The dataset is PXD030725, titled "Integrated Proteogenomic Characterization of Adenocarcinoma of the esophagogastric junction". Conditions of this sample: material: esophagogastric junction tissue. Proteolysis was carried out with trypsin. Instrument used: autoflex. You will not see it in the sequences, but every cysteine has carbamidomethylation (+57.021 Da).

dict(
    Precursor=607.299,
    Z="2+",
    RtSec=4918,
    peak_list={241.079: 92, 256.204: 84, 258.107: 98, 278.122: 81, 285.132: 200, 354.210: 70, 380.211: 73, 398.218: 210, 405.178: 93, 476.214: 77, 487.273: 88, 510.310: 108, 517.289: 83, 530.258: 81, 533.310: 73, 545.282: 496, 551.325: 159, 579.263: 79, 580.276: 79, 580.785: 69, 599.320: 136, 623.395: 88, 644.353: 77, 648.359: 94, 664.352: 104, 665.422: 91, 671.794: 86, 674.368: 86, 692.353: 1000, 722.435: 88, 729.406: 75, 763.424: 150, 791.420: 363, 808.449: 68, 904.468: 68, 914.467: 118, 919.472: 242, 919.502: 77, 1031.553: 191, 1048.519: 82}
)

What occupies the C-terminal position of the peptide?
Phenylalanine, symbol F.

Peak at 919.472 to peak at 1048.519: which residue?
That is a gap of 129.047, so it matches glutamate (E) (residue mass 129.043).

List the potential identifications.
HFIFFVQEF
Confidence: high

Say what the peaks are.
[(285.132, "b2"), (398.218, "b3"), (545.282, "b4"), (692.353, "b5"), (791.420, "b6"), (919.472, "b7"), (1048.519, "b8"), (405.178, "y3-H2O"), (380.211, "b3-H2O"), (517.289, "a4"), (763.424, "a6"), (258.107, "internal QE")]

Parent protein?
MOB kinase activator 1A (MOB1A, Q9H8S9), residues 185 to 193; it is shared, with other genes numbering 1.

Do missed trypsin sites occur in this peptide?
No site was missed.

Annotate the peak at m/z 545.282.
m/z 545.282 is identified as b4, representing the first 4 residues (HFIF), charge 1+.